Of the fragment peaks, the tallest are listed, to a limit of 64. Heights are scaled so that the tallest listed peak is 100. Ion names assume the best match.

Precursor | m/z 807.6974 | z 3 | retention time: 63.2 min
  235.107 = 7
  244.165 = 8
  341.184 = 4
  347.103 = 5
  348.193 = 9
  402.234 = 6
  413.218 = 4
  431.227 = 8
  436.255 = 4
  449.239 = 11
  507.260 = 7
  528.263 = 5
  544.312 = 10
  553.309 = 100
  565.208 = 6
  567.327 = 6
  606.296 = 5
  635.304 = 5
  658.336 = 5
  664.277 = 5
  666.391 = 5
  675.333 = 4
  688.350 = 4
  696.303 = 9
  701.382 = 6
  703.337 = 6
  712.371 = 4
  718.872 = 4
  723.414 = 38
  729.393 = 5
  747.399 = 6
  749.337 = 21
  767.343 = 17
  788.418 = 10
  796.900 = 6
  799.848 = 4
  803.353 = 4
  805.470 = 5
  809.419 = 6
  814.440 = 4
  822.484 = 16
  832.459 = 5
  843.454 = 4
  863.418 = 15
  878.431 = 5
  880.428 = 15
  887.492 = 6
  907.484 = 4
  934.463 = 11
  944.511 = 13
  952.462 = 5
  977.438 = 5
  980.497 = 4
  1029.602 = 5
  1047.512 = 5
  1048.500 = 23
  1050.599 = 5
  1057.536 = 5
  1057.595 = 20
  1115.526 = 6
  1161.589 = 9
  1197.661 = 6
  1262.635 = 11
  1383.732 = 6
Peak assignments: 402.234 y4, 696.303 y6, 767.343 y7, 880.428 y8, 347.103 b3, 565.208 b5, 664.277 b6, 977.438 b9, 749.337 y7-18
Rank 1: AC(+57.02)DAFVELADASGYALAM(+15.99)M(+15.99)PSAK 0.90
PTMs: carbamidomethylation on C2, oxidation on M18 and oxidation on M19 | Formula: C103H161N25O36S3 | Calculated mass: 2420.0698 Da | Explained intensity: 15% | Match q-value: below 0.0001 | Observed mass: 2420.070 Da

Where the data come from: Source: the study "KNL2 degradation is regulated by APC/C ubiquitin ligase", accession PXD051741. The biological material was derived from Arabidopsis thaliana. The sample: extract: IgG bead affinity purification, in-gel tryptic digest. Peptides were produced with trypsin as the protease. MS/MS acquired on maXis.